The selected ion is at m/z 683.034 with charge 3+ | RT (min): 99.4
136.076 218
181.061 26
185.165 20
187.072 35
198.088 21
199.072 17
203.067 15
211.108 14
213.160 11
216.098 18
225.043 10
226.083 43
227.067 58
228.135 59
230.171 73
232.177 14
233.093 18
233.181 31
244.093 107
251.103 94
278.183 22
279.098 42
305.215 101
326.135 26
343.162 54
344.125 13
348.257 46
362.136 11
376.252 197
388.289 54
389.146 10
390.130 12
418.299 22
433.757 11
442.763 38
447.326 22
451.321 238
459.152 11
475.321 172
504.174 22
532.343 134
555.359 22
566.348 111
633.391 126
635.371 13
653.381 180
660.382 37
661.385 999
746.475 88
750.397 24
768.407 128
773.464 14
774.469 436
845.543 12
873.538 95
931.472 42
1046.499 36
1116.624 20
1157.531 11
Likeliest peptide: (tmtpro)-AVGEIVQDYDSDK(tmtpro)
Est. probability: 0.99
Modifications: a TMTpro tag on the N-terminus and a TMTpro tag on K13; Molecular formula: C77[13C]14H145N17[15N]4O31; Monoisotopic mass: 2046.0766 Da; Share of listed intensity explained: 86%; Order taken from the database: none
Interpreted peaks: immonium Y 136.076; int IV-CO 185.165; int GE 187.072; int DS 203.067; int IV 213.160; int QD-CO 216.098; int VQ 228.135; int QD 244.093; int DY-CO 251.103; int DY 279.098; whole tag 305.215; int VQD 343.162; a1 348.257; b1 376.252; a2 447.326; y1 451.321; b2 475.321; b3 532.343; y2 566.348; a4 633.391; y3-H2O 635.371; y3 653.381; b4 661.385; a5 746.475; y4-H2O 750.397; y4 768.407; b5 774.469; a6 845.543; b6 873.538; y5 931.472; y6 1046.499; b8 1116.624; y7-NH3 1157.531

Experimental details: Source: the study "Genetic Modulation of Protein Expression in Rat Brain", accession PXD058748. Organism of origin: Rattus norvegicus. Recorded for this sample: material: whole brain. The digest was prepared with trypsin. MS2 spectra: HCD, acquired on Orbitrap Fusion.